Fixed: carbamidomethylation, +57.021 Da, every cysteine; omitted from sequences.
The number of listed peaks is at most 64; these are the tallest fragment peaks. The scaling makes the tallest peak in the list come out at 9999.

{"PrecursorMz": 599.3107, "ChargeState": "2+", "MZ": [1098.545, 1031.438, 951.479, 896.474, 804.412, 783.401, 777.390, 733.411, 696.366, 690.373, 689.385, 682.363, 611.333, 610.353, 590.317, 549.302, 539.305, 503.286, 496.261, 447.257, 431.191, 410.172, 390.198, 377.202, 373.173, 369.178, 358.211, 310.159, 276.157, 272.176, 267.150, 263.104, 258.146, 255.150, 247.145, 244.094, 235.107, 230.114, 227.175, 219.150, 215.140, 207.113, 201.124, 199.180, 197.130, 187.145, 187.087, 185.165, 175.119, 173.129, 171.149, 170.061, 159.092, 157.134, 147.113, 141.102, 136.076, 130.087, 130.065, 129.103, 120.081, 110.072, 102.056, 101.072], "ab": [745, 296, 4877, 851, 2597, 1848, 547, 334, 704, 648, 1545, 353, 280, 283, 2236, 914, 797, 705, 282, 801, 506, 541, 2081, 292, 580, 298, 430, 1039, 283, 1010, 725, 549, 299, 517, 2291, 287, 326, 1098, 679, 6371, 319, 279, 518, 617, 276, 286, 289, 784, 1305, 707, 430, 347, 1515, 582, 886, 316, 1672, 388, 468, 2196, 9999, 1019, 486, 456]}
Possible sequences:
1. VFFDVSINEK (99%)
Modified residues: none | Theoretical neutral mass: 1196.6077 Da | Precursor mass error: -0.7 ppm | Cleavages seen: 9 of 9 | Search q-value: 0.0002 | Protein: peptidylprolyl isomerase (Tb08.26N11.470, Q581Y2) | Protein's organism: Trypanosoma brucei | Measured neutral mass: 1196.607 Da | Order taken from the database: none
Explained peaks: y1 = 147.11; y2 = 276.16; y3 = 390.20; y4 = 503.29; y5 = 590.32; y6 = 689.39; y7 = 804.41; y8 = 951.48; y9 = 1098.55; b2 = 247.15; y1-H2O = 129.10; y1-NH3 = 130.09; y2-H2O = 258.15; y3-NH3 = 373.17; a2 = 219.15; internal-SI-CO = 173.13; internal-SI = 201.12; internal-FD-CO = 235.11; internal-NE = 244.09; internal-FD = 263.10; internal-FFD = 410.17; immonium E = 102.06; immonium F = 120.08

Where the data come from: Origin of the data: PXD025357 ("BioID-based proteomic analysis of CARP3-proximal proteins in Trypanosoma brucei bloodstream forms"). The sample was sourced from Trypanosoma brucei. The sample: material: cells; time: bloodstream form. Digestion protease: trypsin. Instrument for these spectra: Q Exactive. Fragments with a clear isotope pattern were recalculated as singly charged ions.